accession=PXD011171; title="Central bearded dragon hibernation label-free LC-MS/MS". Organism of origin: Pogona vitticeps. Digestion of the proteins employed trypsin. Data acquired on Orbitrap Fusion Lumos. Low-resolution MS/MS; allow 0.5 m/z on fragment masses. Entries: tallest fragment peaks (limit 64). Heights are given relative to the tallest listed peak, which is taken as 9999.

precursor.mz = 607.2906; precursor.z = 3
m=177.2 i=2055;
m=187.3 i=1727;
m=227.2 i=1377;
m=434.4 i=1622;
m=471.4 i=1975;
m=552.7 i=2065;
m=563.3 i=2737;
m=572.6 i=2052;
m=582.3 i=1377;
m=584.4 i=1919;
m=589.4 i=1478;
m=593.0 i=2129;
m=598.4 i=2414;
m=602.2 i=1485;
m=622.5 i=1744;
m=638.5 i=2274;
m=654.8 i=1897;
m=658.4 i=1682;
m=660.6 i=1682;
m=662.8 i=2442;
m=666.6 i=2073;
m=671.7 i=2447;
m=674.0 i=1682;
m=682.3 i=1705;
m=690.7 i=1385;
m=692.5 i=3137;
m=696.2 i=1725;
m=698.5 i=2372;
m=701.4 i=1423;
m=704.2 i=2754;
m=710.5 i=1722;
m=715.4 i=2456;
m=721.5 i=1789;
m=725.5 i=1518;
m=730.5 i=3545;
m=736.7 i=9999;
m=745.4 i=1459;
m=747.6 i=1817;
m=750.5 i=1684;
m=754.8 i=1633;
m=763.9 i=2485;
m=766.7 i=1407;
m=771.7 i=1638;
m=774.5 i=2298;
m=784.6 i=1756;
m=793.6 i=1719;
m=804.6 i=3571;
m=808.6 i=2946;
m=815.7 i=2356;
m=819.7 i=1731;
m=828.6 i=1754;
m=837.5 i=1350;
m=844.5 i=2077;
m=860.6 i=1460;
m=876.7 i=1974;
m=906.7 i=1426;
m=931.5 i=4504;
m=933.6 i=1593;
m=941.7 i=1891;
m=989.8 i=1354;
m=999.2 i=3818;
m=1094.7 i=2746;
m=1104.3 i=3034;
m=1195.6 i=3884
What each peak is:
y4	471.4
y7	844.5
y8	931.5
y9	1094.7
y10	1195.6
y10++	598.4
y11++	654.8
y13++	808.6
b14++	837.5
b14-H2O++	828.6
a2	177.2
Likeliest peptide: GFC[+57.0215]FITYSDEEPVKK - 0.99
Formula: C83H122N18O26S | Monoisotopic mass: 1818.8498 Da | Error: +0.1 ppm | Matched intensity: 20% | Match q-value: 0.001 | Protein's organism: Pogona vitticeps